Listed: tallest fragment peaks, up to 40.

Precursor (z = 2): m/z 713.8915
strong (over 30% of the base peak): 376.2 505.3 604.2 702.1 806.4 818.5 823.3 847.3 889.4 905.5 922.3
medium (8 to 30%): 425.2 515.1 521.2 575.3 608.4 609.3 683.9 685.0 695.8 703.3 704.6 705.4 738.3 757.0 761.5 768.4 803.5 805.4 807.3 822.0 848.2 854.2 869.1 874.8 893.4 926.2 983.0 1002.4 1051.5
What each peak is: 376.2 is y1, 505.3 is y2, 604.2 is y3, 703.3 is y4, 818.5 is y5, 889.4 is y6, 1002.4 is y7, 575.3 is y8^2, 425.2 is b3, 823.3 is b7, 922.3 is b8, 1051.5 is b9, 521.2 is b4-17, 805.4 is b7-18
Possible identities:
1. YNFIADVVEK[+229.1629] (prob. 0.99)
Precursor mass error: -1.6 ppm | Intensity explained: 49% | Backbone bonds with an ion: 8 of 9 | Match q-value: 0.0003 | Precursor neutral mass: 1425.768 Da | Residues the ladder does not order: Y1-N2

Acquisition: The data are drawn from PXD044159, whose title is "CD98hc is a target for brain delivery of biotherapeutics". The sample material stems from Homo sapiens. The digestion used trypsin. Fragmentation by CID; spectra measured on Orbitrap Fusion. Low-resolution MS/MS; allow 0.5 m/z on fragment masses.